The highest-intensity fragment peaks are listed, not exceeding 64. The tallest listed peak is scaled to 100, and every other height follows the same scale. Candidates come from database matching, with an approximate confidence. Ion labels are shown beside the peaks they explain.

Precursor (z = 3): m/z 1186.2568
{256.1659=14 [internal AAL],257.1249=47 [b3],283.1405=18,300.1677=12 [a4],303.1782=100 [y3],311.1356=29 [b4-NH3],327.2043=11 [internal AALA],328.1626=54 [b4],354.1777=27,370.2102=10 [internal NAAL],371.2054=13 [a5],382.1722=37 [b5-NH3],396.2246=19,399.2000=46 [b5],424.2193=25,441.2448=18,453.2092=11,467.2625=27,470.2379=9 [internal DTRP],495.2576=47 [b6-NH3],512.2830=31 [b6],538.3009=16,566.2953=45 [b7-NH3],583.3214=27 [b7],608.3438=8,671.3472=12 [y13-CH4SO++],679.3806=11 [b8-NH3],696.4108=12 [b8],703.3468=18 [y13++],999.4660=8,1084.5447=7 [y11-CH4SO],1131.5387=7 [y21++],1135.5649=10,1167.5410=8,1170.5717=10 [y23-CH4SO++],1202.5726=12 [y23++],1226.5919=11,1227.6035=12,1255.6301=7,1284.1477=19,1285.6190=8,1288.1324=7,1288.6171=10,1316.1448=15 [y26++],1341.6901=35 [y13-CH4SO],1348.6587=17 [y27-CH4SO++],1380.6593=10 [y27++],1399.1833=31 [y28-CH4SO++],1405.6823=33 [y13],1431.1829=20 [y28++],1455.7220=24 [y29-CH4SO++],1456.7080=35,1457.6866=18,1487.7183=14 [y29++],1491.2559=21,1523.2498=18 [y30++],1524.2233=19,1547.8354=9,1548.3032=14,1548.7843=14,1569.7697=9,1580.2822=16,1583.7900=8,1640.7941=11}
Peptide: AANAALALTEGGLAAAEIHGYADTRPVM[Oxidation]ANTTDAGR (confidence 0.90)
PTMs: oxidation on M28
Formula: C149H242N46O53S
Calculated mass: 3555.7376 Da
Error: +3.1 ppm
Explained intensity: 66%
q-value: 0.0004
Source protein: Putative Outer membrane protein, OmpA/MotB family (NITMOv2_0198, A0A0K2G6R5)
Measured neutral mass: 3555.749 Da
Residues whose order the peaks leave open: A1-N3, G11-L13, A16-D23, T24-D33, A34-R36

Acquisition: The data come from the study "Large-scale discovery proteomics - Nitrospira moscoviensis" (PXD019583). Taxon: Nitrospira moscoviensis. Sample details: strain: M-1; genome: NZ_CP011801.1; material: cells; medium: NOB mineral salts medium with nitrite; setting: membrane bioreactor, steady state; extract: membrane protein fraction (DDM solubilised). For digestion, trypsin was used. Instrument | Q Exactive.